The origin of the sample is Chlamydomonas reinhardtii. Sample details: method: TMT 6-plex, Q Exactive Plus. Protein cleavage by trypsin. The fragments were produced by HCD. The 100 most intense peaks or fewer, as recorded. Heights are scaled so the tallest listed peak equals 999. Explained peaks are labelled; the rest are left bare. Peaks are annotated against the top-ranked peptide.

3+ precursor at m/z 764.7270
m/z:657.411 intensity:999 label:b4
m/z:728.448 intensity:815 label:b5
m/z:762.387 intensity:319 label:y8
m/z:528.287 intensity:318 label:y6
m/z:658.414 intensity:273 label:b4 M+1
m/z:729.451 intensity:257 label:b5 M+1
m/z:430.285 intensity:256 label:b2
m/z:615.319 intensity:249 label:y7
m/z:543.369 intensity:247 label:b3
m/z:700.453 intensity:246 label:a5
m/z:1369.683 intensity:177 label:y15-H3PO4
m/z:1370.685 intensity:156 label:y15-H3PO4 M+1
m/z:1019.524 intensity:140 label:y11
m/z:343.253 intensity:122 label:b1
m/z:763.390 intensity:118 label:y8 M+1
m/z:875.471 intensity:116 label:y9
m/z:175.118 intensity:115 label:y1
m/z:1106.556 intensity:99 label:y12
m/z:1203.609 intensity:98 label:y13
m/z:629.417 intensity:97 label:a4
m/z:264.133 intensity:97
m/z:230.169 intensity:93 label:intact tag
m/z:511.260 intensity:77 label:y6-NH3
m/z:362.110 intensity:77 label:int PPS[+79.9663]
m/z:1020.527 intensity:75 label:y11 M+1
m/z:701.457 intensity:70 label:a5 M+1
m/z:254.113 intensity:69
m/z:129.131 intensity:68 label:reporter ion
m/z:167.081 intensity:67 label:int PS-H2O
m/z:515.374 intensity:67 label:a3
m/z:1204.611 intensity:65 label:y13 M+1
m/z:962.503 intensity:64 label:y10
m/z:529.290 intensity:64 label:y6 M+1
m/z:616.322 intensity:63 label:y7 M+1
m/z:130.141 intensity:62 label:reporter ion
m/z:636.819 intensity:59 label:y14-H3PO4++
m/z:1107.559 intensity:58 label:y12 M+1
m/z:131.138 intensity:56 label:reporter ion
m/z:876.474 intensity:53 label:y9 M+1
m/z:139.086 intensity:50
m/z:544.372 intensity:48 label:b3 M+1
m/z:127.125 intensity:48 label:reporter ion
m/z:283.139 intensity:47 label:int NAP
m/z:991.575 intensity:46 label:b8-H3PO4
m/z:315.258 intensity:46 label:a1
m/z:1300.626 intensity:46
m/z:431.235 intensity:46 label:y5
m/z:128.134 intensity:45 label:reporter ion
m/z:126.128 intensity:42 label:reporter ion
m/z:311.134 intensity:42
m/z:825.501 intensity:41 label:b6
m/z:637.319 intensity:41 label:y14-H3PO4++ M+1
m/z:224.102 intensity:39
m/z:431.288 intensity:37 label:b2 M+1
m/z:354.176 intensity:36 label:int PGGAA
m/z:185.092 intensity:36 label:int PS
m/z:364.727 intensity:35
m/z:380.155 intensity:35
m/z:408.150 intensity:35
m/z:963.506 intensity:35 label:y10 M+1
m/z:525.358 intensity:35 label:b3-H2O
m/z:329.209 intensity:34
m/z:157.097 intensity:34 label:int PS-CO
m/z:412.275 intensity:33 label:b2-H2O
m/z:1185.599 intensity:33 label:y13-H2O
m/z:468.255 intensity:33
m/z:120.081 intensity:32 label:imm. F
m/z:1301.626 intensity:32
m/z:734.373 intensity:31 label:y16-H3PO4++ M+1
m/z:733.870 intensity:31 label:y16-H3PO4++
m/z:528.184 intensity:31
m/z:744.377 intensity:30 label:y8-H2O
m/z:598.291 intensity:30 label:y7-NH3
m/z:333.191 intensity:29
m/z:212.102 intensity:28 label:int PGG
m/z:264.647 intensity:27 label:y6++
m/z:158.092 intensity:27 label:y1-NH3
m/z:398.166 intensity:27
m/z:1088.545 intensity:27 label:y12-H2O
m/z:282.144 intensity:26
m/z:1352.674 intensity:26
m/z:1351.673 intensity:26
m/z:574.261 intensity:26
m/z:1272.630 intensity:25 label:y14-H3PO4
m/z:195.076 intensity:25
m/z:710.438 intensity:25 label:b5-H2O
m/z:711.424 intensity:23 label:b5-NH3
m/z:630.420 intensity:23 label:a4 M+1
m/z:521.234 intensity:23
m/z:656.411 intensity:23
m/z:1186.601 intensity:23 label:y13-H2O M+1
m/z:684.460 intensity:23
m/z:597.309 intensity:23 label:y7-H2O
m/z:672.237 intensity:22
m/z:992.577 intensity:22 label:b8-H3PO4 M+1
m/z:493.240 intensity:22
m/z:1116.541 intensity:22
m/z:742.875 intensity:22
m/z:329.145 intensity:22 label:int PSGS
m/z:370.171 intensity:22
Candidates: {"[+229.1629]-LSINAPPS[+79.9663]PSGSLFSPGGAAR": 0.99}
Modifications: a TMT 6/10/11-plex tag on the N-terminus and phosphorylation on S8
Elemental formula: C95[13C]4H160N26[15N]O33P
Precursor error: +3.4 ppm
Matched intensity: 89%
Backbone bonds with an ion: 16 of 20
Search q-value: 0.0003
Source protein: Flagellar associated protein (CHLRE_05g245701v5, A0A2K3DS96)
Residues: 490-510
Protein's organism: Chlamydomonas reinhardtii
Order not fixed by the main ion series: P7-S8, G17-A20